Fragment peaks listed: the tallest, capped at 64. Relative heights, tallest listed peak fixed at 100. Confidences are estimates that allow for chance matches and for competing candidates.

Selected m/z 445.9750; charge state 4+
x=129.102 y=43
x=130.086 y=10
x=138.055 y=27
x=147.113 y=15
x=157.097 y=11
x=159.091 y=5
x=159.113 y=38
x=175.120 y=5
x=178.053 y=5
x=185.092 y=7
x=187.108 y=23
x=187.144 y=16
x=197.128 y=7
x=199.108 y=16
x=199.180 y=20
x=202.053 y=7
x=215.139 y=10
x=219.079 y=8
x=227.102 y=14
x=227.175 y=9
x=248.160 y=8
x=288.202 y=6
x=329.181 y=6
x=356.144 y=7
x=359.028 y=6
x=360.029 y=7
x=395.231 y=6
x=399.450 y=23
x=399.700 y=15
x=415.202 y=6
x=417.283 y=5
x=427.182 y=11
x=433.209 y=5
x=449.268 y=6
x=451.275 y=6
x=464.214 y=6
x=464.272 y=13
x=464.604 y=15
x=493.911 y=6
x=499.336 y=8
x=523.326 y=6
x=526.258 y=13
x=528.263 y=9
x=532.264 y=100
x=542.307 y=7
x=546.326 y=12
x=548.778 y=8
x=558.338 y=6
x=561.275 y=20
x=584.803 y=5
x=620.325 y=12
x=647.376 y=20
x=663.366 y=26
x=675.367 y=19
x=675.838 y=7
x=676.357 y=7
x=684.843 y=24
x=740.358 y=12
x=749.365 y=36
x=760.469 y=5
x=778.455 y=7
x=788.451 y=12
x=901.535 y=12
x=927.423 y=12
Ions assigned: 147.113: y1, 248.160: y2, 395.231: y3, 523.326: y4, 927.423: y7, 464.214: y7++, 528.263: y8++, 584.803: y9++, 620.325: y10++, 684.843: y11++, 749.365: y12++, 532.264: y13+++, 399.450: y13++++, 561.275: y14+++, 187.108: b2, 129.102: y1-H2O, 130.086: y1-NH3, 675.838: y11-H2O++, 740.358: y12-H2O++, 159.113: a2, 157.097: int. SP-CO, 185.092: int. SP, 199.108: int. PE-CO, 227.102: int. PE, 356.144: int. PEE, 427.182: int. PEEA, 399.700: y13++++ M+1
Best candidate: VSPEEAIKC[Carbamidomethyl]EDKFTK (99%)
Modified residues: carbamidomethylation on C9; Precursor error: -0.2 ppm; Matched intensity: 57%; Protein match: Eukaryotic translation initiation factor 2 subunit 1 (EIF2S1, P05198)

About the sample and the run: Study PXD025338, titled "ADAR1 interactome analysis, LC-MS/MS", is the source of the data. The sample material stems from Homo sapiens. Sample conditions: strain: HEK-293T; material: cells. Cleavage enzyme: trypsin. Mass spectrometer: Q Exactive. Fragmentation method: HCD.